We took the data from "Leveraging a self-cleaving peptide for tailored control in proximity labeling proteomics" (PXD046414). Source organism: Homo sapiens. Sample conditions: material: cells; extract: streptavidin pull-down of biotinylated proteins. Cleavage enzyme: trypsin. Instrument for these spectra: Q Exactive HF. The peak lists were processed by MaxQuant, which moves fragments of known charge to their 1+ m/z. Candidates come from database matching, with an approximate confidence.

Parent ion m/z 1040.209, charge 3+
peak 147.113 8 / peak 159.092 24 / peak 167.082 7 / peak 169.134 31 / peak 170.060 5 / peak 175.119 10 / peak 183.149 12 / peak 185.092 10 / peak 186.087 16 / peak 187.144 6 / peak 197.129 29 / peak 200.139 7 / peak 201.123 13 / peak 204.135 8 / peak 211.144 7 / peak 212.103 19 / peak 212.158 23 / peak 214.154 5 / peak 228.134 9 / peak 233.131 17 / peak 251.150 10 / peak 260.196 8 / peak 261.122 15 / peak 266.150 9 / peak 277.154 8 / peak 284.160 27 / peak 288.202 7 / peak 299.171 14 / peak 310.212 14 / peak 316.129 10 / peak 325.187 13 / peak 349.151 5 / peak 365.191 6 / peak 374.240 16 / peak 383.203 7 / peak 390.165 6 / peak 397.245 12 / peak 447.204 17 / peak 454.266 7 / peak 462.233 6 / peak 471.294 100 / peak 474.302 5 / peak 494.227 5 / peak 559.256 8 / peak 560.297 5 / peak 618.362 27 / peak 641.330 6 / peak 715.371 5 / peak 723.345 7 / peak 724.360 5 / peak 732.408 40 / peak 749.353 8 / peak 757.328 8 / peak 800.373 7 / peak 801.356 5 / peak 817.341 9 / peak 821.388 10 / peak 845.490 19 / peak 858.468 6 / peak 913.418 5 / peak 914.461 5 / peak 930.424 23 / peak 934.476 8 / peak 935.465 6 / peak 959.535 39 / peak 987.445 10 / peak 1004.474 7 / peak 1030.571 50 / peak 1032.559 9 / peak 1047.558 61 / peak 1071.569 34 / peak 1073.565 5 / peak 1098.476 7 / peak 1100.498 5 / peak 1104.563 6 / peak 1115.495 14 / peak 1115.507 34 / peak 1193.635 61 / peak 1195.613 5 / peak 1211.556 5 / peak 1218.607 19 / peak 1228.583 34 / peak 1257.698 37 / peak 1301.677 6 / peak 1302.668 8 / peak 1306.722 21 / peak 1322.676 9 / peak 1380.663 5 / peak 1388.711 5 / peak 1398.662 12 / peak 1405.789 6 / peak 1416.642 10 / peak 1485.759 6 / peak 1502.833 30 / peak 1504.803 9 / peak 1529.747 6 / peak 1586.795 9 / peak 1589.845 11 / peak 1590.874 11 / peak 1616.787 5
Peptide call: WEKDEELGQLSTISPVLYANINFPNLK
Estimated confidence: confident, 99%
Calculated mass: 3117.6023 Da
Intensity explained: 61%
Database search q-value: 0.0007
Protein match: Histone-lysine N-methyltransferase 2D (KMT2D, O14686)
Residues: 2006-2032
Organism: Homo sapiens
Order not shown by the fragments: W1-E2, K3-D4, S11-I13
Peak annotations: 147.113 = y1, 159.092 = imm W, 167.082 = int(SP-18), 169.134 = int(PV-28), 185.092 = int(SP), 186.087 = int(GQ), 197.129 = int(PV), 200.139 = int(NI-28), 201.123 = int(LS), 212.103 = int(PN), 228.134 = int(NI), 260.196 = y2, 266.150 = int(SPV-18), 277.154 = int(LY), 284.160 = int(SPV), 299.171 = int(LGQ), 310.212 = int(PVL), 316.129 = b2, 325.187 = int(PNL), 349.151 = int(YAN), 374.240 = y3, 397.245 = int(ISPV), 454.266 = y4-17, 462.233 = int(LYAN), 471.294 = y4, 494.227 = b8^2, 559.256 = b4, 618.362 = y5, 715.371 = y6-17, 732.408 = y6, 800.373 = b14-17^2, 817.341 = b6, 845.490 = y7, 930.424 = b7, 959.535 = y8, 987.445 = b8, 1030.571 = y9, 1098.476 = b9-17, 1115.495 = b9, 1193.635 = y10, 1211.556 = b10-17, 1228.583 = b10, 1306.722 = y11, 1398.662 = b12-18, 1405.789 = y12, 1502.833 = y13, 1529.747 = b13, 1589.845 = y14, 1616.787 = b14